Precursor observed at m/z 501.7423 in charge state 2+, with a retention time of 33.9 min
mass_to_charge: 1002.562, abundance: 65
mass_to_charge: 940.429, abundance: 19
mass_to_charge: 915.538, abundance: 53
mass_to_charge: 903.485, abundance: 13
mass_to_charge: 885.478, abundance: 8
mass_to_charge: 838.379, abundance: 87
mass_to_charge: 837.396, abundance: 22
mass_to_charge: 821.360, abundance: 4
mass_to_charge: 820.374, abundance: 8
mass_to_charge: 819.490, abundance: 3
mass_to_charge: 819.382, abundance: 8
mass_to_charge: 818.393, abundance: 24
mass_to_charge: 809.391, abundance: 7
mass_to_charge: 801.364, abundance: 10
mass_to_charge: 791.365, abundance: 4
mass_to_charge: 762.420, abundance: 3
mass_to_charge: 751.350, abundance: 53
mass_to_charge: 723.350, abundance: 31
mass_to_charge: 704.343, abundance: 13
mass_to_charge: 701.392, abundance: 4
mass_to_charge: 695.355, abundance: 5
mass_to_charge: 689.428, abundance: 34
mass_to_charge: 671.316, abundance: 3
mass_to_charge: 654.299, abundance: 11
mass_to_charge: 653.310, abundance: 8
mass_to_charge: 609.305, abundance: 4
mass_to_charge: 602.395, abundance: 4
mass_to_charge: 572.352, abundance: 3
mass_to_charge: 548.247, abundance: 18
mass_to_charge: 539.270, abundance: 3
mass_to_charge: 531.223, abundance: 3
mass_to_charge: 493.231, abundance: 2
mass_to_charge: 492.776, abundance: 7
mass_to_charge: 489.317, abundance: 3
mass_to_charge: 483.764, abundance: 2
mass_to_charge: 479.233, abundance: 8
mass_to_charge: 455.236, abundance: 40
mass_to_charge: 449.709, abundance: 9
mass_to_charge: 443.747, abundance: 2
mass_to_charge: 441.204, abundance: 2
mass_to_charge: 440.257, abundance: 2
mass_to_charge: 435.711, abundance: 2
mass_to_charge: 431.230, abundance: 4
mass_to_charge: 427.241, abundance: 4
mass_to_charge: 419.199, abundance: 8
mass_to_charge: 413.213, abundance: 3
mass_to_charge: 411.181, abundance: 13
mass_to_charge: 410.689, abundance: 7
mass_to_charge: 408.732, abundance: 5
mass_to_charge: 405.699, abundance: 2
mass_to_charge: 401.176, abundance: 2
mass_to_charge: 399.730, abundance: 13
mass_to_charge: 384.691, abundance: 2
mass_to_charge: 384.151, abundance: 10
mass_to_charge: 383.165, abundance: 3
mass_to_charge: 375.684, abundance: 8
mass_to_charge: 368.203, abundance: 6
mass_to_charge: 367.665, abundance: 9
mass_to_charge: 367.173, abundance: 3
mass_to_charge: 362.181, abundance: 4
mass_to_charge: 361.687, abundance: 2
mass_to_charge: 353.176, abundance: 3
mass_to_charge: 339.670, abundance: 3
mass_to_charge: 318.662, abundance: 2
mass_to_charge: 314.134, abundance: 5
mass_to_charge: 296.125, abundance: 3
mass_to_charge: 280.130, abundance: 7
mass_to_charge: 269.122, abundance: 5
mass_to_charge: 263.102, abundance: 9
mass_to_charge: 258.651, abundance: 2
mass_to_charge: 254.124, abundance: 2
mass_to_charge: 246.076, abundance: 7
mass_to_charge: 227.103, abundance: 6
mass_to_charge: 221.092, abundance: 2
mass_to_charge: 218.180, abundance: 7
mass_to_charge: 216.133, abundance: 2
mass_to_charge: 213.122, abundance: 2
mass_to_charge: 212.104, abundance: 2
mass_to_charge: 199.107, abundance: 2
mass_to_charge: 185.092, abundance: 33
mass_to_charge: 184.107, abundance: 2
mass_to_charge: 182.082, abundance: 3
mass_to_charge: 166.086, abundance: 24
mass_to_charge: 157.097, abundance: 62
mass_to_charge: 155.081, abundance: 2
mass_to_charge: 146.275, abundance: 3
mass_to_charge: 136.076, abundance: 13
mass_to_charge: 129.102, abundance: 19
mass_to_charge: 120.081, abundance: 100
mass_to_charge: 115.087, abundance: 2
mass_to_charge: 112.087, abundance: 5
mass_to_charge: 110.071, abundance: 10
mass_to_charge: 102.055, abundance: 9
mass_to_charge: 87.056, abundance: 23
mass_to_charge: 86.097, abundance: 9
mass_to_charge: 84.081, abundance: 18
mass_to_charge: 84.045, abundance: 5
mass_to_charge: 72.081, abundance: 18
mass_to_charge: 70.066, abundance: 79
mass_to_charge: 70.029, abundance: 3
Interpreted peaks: 166.086 is y1; 280.130 is y2; 548.247 is y5; 704.343 is y6; 818.393 is y7; 185.092 is b2; 455.236 is b4; 609.305 is b6; 723.350 is b7; 362.181 is b7^2; 837.396 is b8; 419.199 is b8^2; 263.102 is y2-NH3; 531.223 is y5-NH3; 801.364 is y7-NH3; 449.709 is y8-NH3^2; 353.176 is b7-H2O^2; 819.382 is b8-H2O; 820.374 is b8-NH3; 410.689 is b8-NH3^2; 157.097 is a2; 427.241 is a4; 695.355 is a7; 493.231 is parent-NH3^2; 155.081 is internal PG; 184.107 is internal PN-CO; 212.104 is internal PN; 269.122 is internal PGN; 368.203 is internal PNR; 383.165 is internal PGNN; 70.066 is imm(P); 87.056 is imm(N); 112.087 is imm(R-NH3); 120.081 is imm(F)
Putative peptide: SPNRPGNNF
Assignment confidence: very strong
Chemical formula: C42H63N15O14; Calculated mass: 1001.4679 Da; Error: +2.1 ppm; Intensity explained: 47%; Bond coverage: 6 of 8; Protein match: Melanoma-associated antigen E1 (MAGEE1, Q9HCI5); Position in protein: 829-837; Organism: Homo sapiens; Measured neutral mass: 1001.470 Da; Order not shown by the fragments: S1-P2, P5-G6

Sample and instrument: The biological source of the sample is Homo sapiens. Proteolytic digestion was not part of the sample preparation. Note that the instrument was orbitrap.